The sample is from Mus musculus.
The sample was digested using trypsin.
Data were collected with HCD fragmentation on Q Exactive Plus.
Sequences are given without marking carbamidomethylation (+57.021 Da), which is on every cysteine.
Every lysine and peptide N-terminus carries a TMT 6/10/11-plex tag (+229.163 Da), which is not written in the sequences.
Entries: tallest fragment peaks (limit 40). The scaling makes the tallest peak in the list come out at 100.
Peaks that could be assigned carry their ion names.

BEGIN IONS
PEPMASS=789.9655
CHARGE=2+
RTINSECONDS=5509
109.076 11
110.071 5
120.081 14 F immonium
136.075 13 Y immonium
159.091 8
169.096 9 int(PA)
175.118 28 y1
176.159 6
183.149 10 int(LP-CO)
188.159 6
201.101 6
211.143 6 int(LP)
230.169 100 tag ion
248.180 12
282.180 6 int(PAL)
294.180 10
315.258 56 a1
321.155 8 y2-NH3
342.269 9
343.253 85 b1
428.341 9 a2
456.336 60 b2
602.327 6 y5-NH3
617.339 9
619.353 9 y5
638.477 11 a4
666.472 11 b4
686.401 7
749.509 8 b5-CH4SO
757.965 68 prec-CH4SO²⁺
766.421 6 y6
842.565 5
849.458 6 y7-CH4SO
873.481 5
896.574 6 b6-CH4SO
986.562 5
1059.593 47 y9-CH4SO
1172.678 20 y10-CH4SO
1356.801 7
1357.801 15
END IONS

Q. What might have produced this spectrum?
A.
1. ILPIM[Oxidation]FPALYR | confident, 99%